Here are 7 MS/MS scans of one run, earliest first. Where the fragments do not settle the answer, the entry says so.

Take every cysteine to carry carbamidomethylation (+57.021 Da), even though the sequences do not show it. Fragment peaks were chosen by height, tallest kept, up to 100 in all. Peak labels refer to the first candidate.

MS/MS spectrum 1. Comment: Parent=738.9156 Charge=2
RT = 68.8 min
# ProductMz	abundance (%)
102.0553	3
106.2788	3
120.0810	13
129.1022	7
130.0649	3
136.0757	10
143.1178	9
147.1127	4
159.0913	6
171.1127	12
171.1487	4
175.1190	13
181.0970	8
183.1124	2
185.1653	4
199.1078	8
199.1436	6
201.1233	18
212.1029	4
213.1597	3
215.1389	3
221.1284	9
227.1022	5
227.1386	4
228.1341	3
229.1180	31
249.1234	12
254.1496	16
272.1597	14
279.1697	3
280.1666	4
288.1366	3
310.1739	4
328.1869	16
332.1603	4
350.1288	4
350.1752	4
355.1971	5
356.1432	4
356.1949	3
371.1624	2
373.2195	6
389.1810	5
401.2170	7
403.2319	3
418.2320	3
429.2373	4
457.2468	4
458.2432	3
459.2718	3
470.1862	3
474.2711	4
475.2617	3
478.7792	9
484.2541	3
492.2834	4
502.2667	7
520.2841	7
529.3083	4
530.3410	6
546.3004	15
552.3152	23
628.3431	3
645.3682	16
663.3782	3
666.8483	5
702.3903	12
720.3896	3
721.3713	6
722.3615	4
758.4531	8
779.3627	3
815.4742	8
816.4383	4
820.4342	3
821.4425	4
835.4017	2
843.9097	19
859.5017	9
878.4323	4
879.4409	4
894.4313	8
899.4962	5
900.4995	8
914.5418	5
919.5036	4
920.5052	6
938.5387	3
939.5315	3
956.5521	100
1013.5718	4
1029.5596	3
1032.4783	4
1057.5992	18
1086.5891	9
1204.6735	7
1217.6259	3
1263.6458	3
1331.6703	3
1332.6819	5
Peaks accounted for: 175.1190 [y1] | 459.2718 [y4] | 546.3004 [y5] | 645.3682 [y6] | 758.4531 [y7] | 859.5017 [y8] | 956.5521 [y9] | 478.7792 [y9++] | 1057.5992 [y10] | 529.3083 [y10++] | 1204.6735 [y11] | 171.1127 [b2] | 272.1597 [b3] | 628.3431 [y6-NH3] | 938.5387 [y9-H2O] | 939.5315 [y9-NH3] | 254.1496 [b3-H2O] | 401.2170 [b4-H2O] | 502.2667 [b5-H2O] | 143.1178 [a2] | 120.0810 [imm F]
Top hit: GLTFTPTLVSANVR via the M+1 peak [firm]
Elemental formula: C66H110N18O20

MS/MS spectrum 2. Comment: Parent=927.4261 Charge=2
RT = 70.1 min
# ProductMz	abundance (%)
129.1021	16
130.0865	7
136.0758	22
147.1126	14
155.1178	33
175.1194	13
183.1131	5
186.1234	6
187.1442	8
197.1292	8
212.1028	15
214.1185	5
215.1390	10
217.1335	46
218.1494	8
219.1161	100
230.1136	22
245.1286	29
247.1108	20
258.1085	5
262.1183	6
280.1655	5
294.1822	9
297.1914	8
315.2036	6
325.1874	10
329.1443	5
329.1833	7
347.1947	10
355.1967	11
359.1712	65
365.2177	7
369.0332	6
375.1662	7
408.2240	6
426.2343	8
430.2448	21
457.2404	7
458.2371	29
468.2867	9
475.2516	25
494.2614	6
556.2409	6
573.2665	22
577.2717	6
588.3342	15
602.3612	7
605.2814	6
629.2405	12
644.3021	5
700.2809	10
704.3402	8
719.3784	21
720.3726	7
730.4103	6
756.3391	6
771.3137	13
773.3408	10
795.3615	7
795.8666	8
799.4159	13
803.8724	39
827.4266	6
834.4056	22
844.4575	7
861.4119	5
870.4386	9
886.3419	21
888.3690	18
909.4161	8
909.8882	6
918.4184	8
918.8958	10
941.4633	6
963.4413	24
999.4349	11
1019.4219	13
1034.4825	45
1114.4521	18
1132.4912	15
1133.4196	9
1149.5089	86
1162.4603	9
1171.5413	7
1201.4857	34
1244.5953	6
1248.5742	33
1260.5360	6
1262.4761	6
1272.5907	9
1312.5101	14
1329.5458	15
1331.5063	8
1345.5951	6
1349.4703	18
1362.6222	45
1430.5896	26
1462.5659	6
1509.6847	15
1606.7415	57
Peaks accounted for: 147.1126 [y1] | 218.1494 [y2] | 347.1947 [y3] | 475.2516 [y4] | 588.3342 [y5] | 719.3784 [y6] | 834.4056 [y7] | 963.4413 [y8] | 1034.4825 [y9] | 1149.5089 [y10] | 1248.5742 [y11] | 1362.6222 [y12] | 1509.6847 [y13] | 1606.7415 [y14] | 803.8724 [y14++] | 247.1108 [b2] | 605.2814 [b5] | 704.3402 [b6] | 129.1021 [y1-H2O] | 130.0865 [y1-NH3] | 329.1833 [y3-H2O] | 457.2404 [y4-H2O] | 1132.4912 [y10-NH3] | 1345.5951 [y12-NH3] | 795.3615 [y14-NH3++] | 183.1131 [b2-CH4SO] | 280.1655 [b3-CH4SO] | 219.1161 [a2] | 918.4184 [precursor-NH3++] | 186.1234 [NV-CO internal] | 197.1292 [VP internal] | 214.1185 [NV internal] | 217.1335 [PF-CO internal] | 230.1136 [QE-CO internal] | 245.1286 [PF internal] | 258.1085 [QE internal] | 262.1183 [FN internal] | 329.1443 [NVD internal] | 359.1712 [PFN internal] | 458.2371 [VPFN internal] | 573.2665 [PFNVD internal] | 644.3021 [PFNVDA internal] | 795.8666 [y14-NH3++ 13C]
Top hit: M[+15.9949]VPFNVDAEDMIQEAK via the M+1 peak [firm]
Elemental formula: C79H125N19O28S2

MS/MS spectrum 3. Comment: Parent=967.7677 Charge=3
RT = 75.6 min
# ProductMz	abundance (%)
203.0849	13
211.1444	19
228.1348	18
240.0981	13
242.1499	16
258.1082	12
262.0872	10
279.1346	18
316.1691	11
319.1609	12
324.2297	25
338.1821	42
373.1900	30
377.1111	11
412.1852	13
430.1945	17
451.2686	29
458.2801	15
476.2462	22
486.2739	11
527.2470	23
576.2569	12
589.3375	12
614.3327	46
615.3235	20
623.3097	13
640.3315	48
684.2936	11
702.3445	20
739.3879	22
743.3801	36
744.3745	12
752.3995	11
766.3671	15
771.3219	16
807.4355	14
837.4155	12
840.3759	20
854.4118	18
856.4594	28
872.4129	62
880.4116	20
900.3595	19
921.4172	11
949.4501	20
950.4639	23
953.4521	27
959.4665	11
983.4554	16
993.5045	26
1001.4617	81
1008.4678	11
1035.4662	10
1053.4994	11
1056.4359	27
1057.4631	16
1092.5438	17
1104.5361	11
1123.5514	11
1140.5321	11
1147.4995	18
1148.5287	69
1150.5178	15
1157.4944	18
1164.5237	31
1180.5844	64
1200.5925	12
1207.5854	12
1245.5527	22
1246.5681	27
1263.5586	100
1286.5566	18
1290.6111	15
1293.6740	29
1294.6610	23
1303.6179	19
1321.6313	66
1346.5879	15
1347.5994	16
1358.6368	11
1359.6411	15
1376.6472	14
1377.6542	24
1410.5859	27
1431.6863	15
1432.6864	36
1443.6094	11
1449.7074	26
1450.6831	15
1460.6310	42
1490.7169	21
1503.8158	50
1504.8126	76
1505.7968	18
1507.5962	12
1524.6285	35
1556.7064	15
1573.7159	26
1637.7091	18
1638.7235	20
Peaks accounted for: 338.1821 [y2] | 451.2686 [y3] | 614.3327 [y4] | 743.3801 [y5] | 872.4129 [y6] | 1001.4617 [y7] | 1148.5287 [y8] | 1263.5586 [y9] | 1410.5859 [y10] | 1524.6285 [y11] | 1637.7091 [y12] | 921.4172 [b9] | 1035.4662 [b10] | 1164.5237 [b11] | 1376.6472 [b13] | 1490.7169 [b14] | 854.4118 [y6-H2O] | 983.4554 [y7-H2O] | 1346.5879 [y10-CH4SO] | 1460.6310 [y11-CH4SO] | 1507.5962 [y11-NH3] | 1573.7159 [y12-CH4SO] | 702.3445 [b7-NH3] | 1147.4995 [b11-NH3] | 1245.5527 [b12-H2O] | 1246.5681 [b12-NH3] | 1358.6368 [b13-H2O] | 1359.6411 [b13-NH3] | 377.1111 [NM[+15.9949]D internal] | 1347.5994 [y10-CH4SO 13C] | 1377.6542 [b13 13C] | 1638.7235 [y12 13C]
Top hit: IGINTGYSDNEVLNM[+15.9949]DFEEEYIYR via the M+1 peak [firm]
Elemental formula: C127H186N30O46S

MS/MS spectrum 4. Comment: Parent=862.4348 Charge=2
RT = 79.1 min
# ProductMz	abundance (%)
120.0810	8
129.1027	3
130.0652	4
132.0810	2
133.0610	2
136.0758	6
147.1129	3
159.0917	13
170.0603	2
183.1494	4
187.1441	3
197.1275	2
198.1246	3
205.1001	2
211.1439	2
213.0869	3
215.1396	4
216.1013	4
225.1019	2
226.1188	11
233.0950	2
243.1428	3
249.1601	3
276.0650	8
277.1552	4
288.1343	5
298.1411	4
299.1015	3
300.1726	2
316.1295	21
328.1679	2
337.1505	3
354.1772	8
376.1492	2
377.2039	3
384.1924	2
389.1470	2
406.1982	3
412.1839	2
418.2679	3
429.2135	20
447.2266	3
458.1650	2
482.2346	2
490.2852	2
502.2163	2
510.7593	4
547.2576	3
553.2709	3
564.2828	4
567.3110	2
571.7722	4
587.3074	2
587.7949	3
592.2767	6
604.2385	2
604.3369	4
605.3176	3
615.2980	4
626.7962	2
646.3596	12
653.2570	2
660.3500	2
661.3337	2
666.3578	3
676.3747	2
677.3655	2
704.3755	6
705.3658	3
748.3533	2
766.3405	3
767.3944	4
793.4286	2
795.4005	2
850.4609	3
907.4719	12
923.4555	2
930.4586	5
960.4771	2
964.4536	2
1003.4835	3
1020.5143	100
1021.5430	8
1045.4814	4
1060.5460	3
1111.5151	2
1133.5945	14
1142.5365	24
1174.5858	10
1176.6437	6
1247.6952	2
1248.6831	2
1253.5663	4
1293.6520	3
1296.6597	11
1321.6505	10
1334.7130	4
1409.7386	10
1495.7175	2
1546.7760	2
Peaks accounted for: 147.1129 [y1] | 418.2679 [y4] | 646.3596 [y6] | 793.4286 [y7] | 907.4719 [y9] | 1176.6437 [y12] | 1334.7130 [y14] | 276.0650 [b2] | 389.1470 [b3] | 604.2385 [b6] | 129.1027 [y1-H2O] | 120.0810 [imm F]
Top hit: DCLSAGVLGGFPMTGLK via the M+1 peak [good]
Elemental formula: C75H123N19O23S2

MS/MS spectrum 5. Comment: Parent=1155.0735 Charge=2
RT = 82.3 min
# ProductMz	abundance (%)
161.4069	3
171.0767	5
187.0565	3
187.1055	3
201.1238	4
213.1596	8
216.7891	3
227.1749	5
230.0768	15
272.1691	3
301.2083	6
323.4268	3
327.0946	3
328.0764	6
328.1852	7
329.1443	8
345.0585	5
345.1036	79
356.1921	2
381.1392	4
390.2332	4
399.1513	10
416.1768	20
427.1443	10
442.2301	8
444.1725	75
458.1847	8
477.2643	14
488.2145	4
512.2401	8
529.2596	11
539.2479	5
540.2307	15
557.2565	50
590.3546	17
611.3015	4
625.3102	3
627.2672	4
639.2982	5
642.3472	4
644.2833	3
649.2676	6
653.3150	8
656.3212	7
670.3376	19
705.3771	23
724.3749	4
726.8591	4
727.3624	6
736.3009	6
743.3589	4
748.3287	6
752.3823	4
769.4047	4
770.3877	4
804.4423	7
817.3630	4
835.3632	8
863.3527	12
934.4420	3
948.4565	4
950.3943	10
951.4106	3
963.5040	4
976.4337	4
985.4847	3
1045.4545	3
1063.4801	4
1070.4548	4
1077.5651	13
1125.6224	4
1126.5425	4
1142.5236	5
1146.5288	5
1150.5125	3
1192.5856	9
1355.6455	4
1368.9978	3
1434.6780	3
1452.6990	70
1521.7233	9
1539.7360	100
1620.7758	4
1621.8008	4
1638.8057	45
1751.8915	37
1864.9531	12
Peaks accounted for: 390.2332 [y4] | 477.2643 [y5] | 590.3546 [y6] | 705.3771 [y7] | 804.4423 [y8] | 1077.5651 [y10] | 1192.5856 [y11] | 1355.6455 [y12] | 1452.6990 [y13] | 726.8591 [y13++] | 1539.7360 [y14] | 1638.8057 [y15] | 1751.8915 [y16] | 1864.9531 [y17] | 230.0768 [b2] | 345.1036 [b3] | 444.1725 [b4] | 557.2565 [b5] | 670.3376 [b6] | 769.4047 [b7] | 1434.6780 [y13-H2O] | 1521.7233 [y14-H2O] | 1620.7758 [y15-H2O] | 1621.8008 [y15-NH3] | 327.0946 [b3-H2O] | 328.0764 [b3-NH3] | 427.1443 [b4-NH3] | 539.2479 [b5-H2O] | 540.2307 [b5-NH3] | 653.3150 [b6-NH3] | 752.3823 [b7-NH3] | 416.1768 [a4] | 529.2596 [a5] | 642.3472 [a6] | 187.1055 [VS internal] | 201.1238 [IS internal] | 213.1596 [VI internal] | 227.1749 [II internal] | 328.1852 [DVI internal] | 329.1443 [NDV internal] | 442.2301 [NDVI internal] | 488.2145 [DCLV internal] | 649.2676 [PYDCL internal] | 748.3287 [PYDCLV internal] | 727.3624 [y13++ 13C]
Top hit: DNDVIIVSPYDCLVDISGSVK via the M+1 peak [good]
Elemental formula: C100H162N24O36S

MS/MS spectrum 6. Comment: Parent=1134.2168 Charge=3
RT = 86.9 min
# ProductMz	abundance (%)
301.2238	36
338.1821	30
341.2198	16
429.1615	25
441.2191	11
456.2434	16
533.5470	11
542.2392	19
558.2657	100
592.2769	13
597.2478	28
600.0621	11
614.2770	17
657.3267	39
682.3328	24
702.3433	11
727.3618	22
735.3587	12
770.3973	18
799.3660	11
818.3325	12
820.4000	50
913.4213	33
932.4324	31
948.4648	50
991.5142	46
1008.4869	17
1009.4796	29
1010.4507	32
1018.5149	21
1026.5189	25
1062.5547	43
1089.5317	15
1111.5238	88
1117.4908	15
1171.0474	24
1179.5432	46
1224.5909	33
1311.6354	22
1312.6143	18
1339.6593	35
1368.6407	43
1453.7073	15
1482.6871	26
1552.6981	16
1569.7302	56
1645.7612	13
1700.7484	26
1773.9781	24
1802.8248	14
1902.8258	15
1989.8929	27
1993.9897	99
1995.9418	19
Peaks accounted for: 338.1821 [y2] | 558.2657 [y4] | 657.3267 [y5] | 820.4000 [y6] | 948.4648 [y7] | 1111.5238 [y8] | 1311.6354 [y10] | 1368.6407 [y11] | 1482.6871 [y12] | 1569.7302 [y13] | 614.2770 [b6] | 727.3618 [b7] | 913.4213 [b9] | 1026.5189 [b10] | 1224.5909 [b12] | 1552.6981 [y13-NH3] | 597.2478 [b6-NH3] | 1008.4869 [b10-H2O] | 1009.4796 [b10-NH3] | 341.2198 [NLI internal] | 456.2434 [DNLI internal]
Top hit: GVDDNLIADIPTGISTTM[+15.9949]SNGSLYQYVGYYR via the M+1 peak [fair]; alternatively GVDDNLIADIP[+15.9949]TGISTTMSNGSLYQYVGYYR via the M+1 peak [speculative]
The peaks do not settle the modification site.

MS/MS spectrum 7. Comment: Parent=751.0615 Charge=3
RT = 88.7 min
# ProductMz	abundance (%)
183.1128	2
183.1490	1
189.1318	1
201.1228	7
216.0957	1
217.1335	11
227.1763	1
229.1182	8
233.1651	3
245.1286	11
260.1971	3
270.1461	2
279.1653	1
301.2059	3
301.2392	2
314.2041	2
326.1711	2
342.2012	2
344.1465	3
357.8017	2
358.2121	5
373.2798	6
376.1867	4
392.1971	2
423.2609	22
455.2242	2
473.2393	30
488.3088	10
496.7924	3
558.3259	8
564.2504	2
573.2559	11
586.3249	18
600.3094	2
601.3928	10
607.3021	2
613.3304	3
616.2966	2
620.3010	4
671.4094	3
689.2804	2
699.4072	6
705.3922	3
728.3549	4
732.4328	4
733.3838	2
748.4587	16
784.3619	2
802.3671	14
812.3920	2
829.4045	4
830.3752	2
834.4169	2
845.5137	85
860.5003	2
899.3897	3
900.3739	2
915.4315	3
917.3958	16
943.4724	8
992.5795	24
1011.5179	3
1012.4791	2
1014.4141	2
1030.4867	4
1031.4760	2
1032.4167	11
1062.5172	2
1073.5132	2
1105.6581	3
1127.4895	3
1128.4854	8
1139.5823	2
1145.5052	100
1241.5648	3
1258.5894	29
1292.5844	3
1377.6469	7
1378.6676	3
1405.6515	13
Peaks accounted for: 260.1971 [y2] | 373.2798 [y3] | 488.3088 [y4] | 601.3928 [y5] | 748.4587 [y6] | 845.5137 [y7] | 423.2609 [y7++] | 992.5795 [y8] | 496.7924 [y8++] | 1105.6581 [y9] | 1011.5179 [y17++] | 229.1182 [b2] | 344.1465 [b3] | 613.3304 [b5] | 728.3549 [b6] | 829.4045 [b7] | 1030.4867 [b9] | 1145.5052 [b10] | 573.2559 [b10++] | 1258.5894 [b11] | 1405.6515 [b12] | 1012.4791 [b9-H2O] | 1127.4895 [b10-H2O] | 1128.4854 [b10-NH3] | 564.2504 [b10-H2O++] | 1241.5648 [b11-NH3] | 201.1228 [a2] | 216.0957 [TN internal] | 217.1335 [FP-CO internal] | 227.1763 [IL internal] | 245.1286 [FP internal] | 342.2012 [IDI internal] | 358.2121 [IFP internal] | 376.1867 [DIF internal] | 392.1971 [FPF internal] | 473.2393 [DIFP internal] | 586.3249 [PFIDI internal] | 699.4072 [PFIDIL internal]
Top hit: LDDLRDTNSDIFPFIDILK via the M+1 peak [firm]
Elemental formula: C102H160N24O33

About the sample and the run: Source organism: Segatella baroniae B14. Sample details: strain: B14; material: cells; medium: M2-B. The digesting enzyme was trypsin. Spectra from Q Exactive HF, fragmentation method HCD.